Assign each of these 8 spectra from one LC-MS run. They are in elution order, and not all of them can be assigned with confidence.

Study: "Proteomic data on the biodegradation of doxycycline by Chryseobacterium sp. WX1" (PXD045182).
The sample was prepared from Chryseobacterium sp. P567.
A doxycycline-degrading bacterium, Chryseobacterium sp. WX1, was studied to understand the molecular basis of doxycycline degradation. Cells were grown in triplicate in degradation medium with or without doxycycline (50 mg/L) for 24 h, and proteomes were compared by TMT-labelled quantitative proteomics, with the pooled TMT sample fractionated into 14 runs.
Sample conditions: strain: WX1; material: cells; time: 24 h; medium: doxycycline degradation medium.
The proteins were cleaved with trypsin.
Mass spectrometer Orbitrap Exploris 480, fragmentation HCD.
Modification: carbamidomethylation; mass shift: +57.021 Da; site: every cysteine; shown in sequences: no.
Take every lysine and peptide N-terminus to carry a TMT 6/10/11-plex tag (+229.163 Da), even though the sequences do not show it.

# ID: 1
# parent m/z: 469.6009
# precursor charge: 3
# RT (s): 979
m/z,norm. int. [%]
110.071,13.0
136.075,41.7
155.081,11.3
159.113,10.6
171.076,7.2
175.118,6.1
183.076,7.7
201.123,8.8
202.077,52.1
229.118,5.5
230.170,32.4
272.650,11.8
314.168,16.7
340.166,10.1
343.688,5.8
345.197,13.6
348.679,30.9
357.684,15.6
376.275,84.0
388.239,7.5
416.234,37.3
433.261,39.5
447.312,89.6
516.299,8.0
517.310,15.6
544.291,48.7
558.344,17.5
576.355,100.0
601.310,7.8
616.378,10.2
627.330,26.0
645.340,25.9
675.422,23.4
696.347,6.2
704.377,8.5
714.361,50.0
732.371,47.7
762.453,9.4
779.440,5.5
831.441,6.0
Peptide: DAQTSVEAK [confident]
Annotation:
576.36  y3
447.31  y2
376.28  y1
714.36  b5-H2O
544.29  b3
732.37  b5
416.23  b2
230.17  tag ion
627.33  b4-H2O
645.34  b4
675.42  y4
558.34  y3-H2O
345.20  b1
762.45  y5
201.12  VE-CO internal
704.38  a5
516.30  a3
388.24  a2
831.44  b6
229.12  VE internal

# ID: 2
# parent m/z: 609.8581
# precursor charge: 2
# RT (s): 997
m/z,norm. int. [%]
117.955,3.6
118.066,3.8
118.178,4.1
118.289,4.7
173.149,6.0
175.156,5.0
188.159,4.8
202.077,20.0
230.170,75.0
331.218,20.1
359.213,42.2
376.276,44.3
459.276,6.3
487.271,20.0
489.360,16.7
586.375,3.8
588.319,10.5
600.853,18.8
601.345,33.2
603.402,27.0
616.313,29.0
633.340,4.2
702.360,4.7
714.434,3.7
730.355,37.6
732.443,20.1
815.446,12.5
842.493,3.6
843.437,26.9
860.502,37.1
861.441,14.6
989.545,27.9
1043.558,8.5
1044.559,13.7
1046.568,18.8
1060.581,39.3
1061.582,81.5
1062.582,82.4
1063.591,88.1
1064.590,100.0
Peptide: EAGENLK [leaning]
Annotation:
230.17  tag ion
376.28  y1
359.21  b1
730.36  b5
860.50  y6
601.35  precursor-NH3++
616.31  b4
603.40  y3
843.44  b6
331.22  a1
732.44  y4
487.27  b3
600.85  precursor-H2O++
489.36  y2
815.45  a6
588.32  a4
459.28  a3
702.36  a5
586.38  y3-NH3
714.43  y4-H2O
842.49  y6-H2O

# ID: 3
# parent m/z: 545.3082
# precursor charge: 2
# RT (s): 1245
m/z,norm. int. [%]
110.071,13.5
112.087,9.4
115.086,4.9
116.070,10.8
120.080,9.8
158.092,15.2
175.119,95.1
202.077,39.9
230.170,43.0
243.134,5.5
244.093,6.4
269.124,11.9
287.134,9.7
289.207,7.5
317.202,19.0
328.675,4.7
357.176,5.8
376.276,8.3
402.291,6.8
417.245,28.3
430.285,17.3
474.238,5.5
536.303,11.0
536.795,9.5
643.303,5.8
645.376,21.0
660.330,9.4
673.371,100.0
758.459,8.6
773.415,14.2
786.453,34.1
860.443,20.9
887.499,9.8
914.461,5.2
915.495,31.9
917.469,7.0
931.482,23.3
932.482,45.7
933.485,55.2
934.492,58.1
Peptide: SINELER [leaning]
Annotation:
673.37  b4
175.12  y1
230.17  tag ion
786.45  b5
915.50  b6
417.25  y3
645.38  a4
317.20  b1
430.29  b2
158.09  y1-NH3
773.42  y6
536.30  precursor-H2O++
887.50  a6
287.13  y2-NH3
536.80  precursor-NH3++
112.09  imm(R-NH3)
660.33  y5
758.46  a5
289.21  a1
402.29  a2
244.09  NE internal
357.18  INE internal
643.30  y5-NH3
243.13  EL internal

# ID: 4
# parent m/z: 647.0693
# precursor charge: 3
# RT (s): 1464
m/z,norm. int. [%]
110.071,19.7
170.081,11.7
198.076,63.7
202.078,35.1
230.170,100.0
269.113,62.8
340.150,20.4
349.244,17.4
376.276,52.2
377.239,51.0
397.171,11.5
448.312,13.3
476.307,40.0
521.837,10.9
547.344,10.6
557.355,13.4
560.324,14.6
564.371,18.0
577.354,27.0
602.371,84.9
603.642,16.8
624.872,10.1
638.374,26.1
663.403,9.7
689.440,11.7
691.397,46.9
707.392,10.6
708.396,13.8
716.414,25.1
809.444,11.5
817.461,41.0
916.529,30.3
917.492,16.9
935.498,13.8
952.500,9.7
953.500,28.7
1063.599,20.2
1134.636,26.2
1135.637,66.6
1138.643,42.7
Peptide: KAAIEAAHAELK [leaning]
Annotation:
230.17  tag ion
376.28  y1
110.07  imm(H)
557.36  b7++
689.44  y4
521.84  b6++

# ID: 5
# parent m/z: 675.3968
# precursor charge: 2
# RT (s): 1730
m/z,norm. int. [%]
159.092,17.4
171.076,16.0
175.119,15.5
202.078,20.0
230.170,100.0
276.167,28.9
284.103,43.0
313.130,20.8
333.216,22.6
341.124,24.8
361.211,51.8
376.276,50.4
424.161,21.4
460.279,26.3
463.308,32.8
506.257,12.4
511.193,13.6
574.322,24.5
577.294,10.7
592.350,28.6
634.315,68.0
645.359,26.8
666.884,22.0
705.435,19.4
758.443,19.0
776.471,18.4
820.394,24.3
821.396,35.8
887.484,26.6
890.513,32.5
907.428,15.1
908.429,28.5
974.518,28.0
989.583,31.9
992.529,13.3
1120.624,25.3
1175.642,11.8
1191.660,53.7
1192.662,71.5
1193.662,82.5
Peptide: MVNALESK [confident]
Annotation:
230.17  tag ion
361.21  b1
376.28  y1
463.31  y2
890.51  y6
989.58  y7
592.35  y3
974.52  b7
645.36  b4
887.48  b6
460.28  b2
574.32  b3
333.22  a1
666.88  precursor-NH3++
705.44  y4
758.44  b5
776.47  y5

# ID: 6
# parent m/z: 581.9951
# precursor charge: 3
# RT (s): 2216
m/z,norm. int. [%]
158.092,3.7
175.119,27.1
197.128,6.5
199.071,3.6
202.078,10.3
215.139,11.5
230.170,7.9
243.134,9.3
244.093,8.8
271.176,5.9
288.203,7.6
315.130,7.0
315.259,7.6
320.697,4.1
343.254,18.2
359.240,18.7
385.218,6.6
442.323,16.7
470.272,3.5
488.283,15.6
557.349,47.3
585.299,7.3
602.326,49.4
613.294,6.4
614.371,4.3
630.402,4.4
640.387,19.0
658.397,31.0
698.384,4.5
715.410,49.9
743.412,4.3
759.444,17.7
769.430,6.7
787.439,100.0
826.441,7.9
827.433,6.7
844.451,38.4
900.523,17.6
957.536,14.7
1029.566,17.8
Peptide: IVDTELELNEAIR [confident]
Annotation:
787.44  b5
715.41  y6
602.33  y5
557.35  b3
844.45  y7
658.40  b4
175.12  y1
640.39  b4-H2O
359.24  y3
343.25  b1
1029.57  b7
759.44  a5
900.52  b6
442.32  b2
488.28  y4
957.54  y8
215.14  EL-CO internal
243.13  EL internal
244.09  NE internal
230.17  tag ion
826.44  y7-H2O
315.26  a1
288.20  y2
585.30  y5-NH3
315.13  NEA internal
769.43  b5-H2O
827.43  y7-NH3
271.18  y2-NH3
698.38  y6-NH3
630.40  a4
158.09  y1-NH3
470.27  y4-H2O

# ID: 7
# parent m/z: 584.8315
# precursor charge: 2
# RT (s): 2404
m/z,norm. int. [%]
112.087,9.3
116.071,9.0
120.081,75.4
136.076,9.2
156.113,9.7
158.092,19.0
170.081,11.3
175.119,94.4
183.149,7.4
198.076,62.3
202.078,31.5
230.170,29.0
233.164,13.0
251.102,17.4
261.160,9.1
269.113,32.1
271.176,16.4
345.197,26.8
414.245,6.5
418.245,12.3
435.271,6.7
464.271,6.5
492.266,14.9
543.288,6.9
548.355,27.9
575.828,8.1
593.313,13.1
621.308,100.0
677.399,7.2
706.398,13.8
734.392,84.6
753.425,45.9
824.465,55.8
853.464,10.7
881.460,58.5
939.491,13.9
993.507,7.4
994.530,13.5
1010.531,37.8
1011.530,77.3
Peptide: DFEIFLR [fairly confident]
Annotation:
621.31  b3
175.12  y1
734.39  b4
120.08  imm(F)
881.46  b5
824.47  y6
230.17  tag ion
548.36  y4
345.20  b1
158.09  y1-NH3
271.18  y2-NH3
492.27  b2
706.40  a4
593.31  a3
233.16  IF-CO internal
418.25  y3-NH3
853.46  a5
112.09  imm(R-NH3)
261.16  IF internal
575.83  precursor-H2O++
677.40  y5
435.27  y3
464.27  a2

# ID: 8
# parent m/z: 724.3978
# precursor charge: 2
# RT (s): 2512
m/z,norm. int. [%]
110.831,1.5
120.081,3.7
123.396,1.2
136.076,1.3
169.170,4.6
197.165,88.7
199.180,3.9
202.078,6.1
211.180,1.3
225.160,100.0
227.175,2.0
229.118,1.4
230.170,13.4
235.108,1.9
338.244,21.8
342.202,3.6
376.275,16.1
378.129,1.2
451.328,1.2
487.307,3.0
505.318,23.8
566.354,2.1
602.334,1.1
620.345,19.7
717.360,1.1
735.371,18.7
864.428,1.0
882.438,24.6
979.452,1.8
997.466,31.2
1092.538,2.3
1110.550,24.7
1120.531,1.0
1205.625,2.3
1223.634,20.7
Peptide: no reliable match